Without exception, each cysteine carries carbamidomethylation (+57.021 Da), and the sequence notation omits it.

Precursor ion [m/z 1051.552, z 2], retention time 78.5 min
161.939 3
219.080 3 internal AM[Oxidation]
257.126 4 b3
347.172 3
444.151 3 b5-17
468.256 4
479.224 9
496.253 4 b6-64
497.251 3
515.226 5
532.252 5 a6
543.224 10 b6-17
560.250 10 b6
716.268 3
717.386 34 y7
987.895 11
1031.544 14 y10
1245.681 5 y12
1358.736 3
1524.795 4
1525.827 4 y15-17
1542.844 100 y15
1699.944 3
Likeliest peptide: ANAM[Oxidation]GVPSLTITNVPGSTLSR
Certainty: 0.90
Modifications: oxidation on M4
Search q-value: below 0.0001
Source protein: Glutamine--fructose-6-phosphate aminotransferase [isomerizing] (glmS, Q8DTY0)
Protein positions: 361-381
Residues whose order the peaks leave open: A1-A3, M4-V6, P7-L9, T10-I11, T12-V14, P15-R21

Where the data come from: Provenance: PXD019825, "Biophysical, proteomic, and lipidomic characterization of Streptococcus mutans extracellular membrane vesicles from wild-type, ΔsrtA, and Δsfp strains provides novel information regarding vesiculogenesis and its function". The analysed material came from Streptococcus mutans serotype C. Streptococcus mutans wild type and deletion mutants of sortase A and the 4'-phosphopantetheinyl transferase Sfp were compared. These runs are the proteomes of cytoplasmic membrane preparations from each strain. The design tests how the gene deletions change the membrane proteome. Recorded for this sample: material: cytoplasmic membrane; medium: Terleckyj defined medium; genotype: srtA deletion. Digestion of the proteins employed trypsin. Instrument | Q Exactive HF.